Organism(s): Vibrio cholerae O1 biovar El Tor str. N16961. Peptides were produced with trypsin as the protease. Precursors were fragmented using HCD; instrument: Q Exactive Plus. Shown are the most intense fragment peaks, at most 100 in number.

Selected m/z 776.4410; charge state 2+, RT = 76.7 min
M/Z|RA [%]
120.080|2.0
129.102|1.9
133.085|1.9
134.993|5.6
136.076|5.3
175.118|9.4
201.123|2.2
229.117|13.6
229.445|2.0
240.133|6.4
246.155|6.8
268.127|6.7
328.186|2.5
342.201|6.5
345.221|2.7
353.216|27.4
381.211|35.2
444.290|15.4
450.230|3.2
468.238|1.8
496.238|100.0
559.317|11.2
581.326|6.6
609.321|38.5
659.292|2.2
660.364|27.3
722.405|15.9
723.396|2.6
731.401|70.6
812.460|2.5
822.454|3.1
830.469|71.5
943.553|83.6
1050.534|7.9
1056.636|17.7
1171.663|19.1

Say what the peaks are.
{"175.12": "y1", "201.12": "int(ID-CO)", "229.12": "int(ID)", "240.13": "a3", "246.16": "y2", "268.13": "b3", "328.19": "int(VID)", "342.20": "int(IDI)", "345.22": "y3", "353.22": "a4", "381.21": "b4", "444.29": "y4", "496.24": "b5", "559.32": "y5", "581.33": "a6", "609.32": "b6", "660.36": "y6", "722.41": "b7", "731.40": "y7", "812.46": "y8-H2O", "830.47": "y8", "943.55": "y9", "1056.64": "y10", "1171.66": "y11"}

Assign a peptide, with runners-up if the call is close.
- [-17.0265]-QGVIDILVATDVVAR, 0.99